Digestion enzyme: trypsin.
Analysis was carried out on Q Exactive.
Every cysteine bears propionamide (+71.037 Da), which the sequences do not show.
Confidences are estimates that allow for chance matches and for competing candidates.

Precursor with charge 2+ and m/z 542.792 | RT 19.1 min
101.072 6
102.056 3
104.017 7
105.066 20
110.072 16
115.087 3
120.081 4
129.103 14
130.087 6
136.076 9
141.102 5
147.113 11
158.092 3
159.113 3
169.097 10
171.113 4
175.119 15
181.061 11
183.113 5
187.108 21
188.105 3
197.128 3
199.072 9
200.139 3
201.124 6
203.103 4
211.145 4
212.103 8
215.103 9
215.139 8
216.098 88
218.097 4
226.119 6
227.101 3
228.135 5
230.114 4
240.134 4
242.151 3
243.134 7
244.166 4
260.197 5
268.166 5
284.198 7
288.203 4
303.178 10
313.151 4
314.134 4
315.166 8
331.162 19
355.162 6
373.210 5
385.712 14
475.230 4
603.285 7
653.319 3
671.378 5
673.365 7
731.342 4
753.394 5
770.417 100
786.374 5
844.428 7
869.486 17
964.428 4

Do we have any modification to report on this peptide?
No, there is none to report.

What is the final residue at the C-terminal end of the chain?
R (arginine).

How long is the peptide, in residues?
9 residues long.

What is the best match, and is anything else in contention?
{"SQVPEQIQR": "confident"}

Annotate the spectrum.
175.119 is y1, 303.178 is y2, 673.365 is y5, 770.417 is y6, 385.712 is y6(2+), 869.486 is y7, 216.098 is b2, 315.166 is b3, 158.092 is y1-NH3, 753.394 is y6-NH3, 199.072 is b2-NH3, 188.105 is a2, 197.128 is int(VP), 200.139 is int(QV-CO), 227.101 is int(PE), 228.135 is int(QV), 242.151 is int(QI), 355.162 is int(PEQ), 101.072 is Q immonium, 102.056 is E immonium

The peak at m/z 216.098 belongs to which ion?
Ion b2 is the peak at m/z 216.098: the first 2 residues (SQ), charge 1+.

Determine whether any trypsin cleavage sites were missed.
The peptide contains none.